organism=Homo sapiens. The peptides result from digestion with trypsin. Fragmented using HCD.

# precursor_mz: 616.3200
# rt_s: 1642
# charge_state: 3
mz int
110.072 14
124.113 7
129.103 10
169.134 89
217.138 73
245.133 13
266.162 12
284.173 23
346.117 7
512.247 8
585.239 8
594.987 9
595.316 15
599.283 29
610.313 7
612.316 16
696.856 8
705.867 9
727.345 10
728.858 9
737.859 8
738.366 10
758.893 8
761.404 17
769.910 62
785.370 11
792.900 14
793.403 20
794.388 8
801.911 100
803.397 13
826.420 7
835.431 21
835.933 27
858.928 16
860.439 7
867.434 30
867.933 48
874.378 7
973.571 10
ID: LMSFRPIKM[+15.9949]DAQEHK (probable, 90%)
Mods: oxidation on M9
Chemical formula: C80H131N23O23S2
Precursor error: +8.2 ppm
Matched intensity: 64%
Bond coverage: 6 of 14
Protein match: Beta-crystallin B1 (CRYBB1, P53674)
Residues: 136-150
Neutral mass: 1845.938 Da
Order not shown by the fragments: S3-K8, A11-E13, H14-K15
Ions assigned:
- 110.07: immonium H
- 129.10: y1-H2O
- 217.14: a2
- 245.13: b2
- 266.16: y2-H2O
- 284.17: y2
- 594.99: precursor-CH4SO(3+)
- 610.31: precursor-H2O(3+)
- 612.32: y5
- 727.35: y6
- 769.91: y13-CH4SO(2+)
- 792.90: y13-H2O(2+)
- 793.40: y13-NH3(2+)
- 801.91: y13(2+)
- 835.43: y14-CH4SO(2+)
- 835.93: y14-CH4SO(2+)+i
- 867.43: y14(2+)
- 867.93: y14(2+)+i
- 874.38: y7
- 973.57: b8